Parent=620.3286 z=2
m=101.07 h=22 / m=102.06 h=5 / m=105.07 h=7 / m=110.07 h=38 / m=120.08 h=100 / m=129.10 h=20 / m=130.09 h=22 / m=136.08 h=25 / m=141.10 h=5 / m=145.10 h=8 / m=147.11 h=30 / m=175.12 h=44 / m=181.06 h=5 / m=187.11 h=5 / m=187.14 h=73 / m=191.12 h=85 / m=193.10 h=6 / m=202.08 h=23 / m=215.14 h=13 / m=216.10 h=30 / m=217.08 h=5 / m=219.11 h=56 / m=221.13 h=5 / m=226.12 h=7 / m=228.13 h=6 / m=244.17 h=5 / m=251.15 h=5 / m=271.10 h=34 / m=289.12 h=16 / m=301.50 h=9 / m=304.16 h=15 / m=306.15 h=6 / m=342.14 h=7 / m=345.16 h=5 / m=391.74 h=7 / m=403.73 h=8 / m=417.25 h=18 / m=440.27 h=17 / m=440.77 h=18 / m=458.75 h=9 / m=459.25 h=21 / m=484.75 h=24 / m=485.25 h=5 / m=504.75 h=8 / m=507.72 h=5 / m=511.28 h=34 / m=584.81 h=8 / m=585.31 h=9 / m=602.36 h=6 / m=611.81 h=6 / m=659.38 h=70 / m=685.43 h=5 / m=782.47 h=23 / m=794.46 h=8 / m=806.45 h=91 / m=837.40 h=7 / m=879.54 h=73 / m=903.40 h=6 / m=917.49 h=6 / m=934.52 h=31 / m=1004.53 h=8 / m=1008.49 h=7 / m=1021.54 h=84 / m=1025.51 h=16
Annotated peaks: 101.07 is immonium Q | 102.06 is immonium E | 120.08 is immonium F | 175.12 is y1+ | 191.12 is a2+ | 216.10 is int. SQ | 219.11 is b2+ | 304.16 is y2+ | 306.15 is b3+ | 403.73 is y6++ | 417.25 is y3+ | 458.75 is y7-H2O++ | 459.25 is y7-NH3++ | 511.28 is y8++ | 584.81 is y9++ | 585.31 is y9++ isotope | 602.36 is y4+ | 611.81 is precursor-NH3++ | 659.38 is y5+ | 806.45 is y6+ | 917.49 is y7-NH3+ | 934.52 is y7+ | 1004.53 is y8-NH3+ | 1021.54 is y8+
Ranked matches:
1) AFSQFGK(+57.02)LER (very likely)
Formula: C56H86N16O16
Calculated monoisotopic mass: 1238.6408 Da
Error: +1.5 ppm
Matched intensity: 56%
Cleavages seen: 9 of 9
Observed mass: 1238.643 Da
Order not shown by the fragments: none

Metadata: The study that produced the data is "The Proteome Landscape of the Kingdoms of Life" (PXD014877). Sample conditions: organism: Gallus gallus; fraction: high-pH fraction 7. The digesting enzyme was trypsin. The measurements used Q Exactive as the mass spectrometer and HCD for fragmentation.